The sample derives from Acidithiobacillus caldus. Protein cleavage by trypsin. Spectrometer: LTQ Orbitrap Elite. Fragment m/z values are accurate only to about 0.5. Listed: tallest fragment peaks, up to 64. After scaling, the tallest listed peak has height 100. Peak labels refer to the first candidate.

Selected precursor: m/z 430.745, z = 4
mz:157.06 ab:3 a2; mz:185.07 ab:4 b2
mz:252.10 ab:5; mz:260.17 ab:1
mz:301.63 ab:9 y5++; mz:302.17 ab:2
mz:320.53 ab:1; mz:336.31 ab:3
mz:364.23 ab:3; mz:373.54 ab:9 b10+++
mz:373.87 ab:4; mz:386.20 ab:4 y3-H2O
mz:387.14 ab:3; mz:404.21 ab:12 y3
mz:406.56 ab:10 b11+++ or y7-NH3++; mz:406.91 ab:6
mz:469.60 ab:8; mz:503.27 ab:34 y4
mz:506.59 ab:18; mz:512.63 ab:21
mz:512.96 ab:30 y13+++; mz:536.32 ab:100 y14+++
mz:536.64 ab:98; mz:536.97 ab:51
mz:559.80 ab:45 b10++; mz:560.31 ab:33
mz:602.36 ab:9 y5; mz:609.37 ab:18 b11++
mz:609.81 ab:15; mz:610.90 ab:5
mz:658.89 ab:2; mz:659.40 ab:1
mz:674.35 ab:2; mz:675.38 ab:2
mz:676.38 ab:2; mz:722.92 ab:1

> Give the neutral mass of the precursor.
1718.951 Da, from (m/z − 1.00728) × 4.

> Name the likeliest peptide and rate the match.
IAEMGHRPLLVVQEK, 0.99

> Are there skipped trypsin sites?
Zero.

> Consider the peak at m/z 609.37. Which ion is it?
The ion at m/z 609.37 is b11++, corresponding to the first 11 residues (IAEMGHRPLLV), charge 2+.

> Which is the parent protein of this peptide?
Carboxysome peptide A (BAE27_10690, A0A1E7YRN0), residues 16 to 30.

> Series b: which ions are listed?
b2, b10 and b11.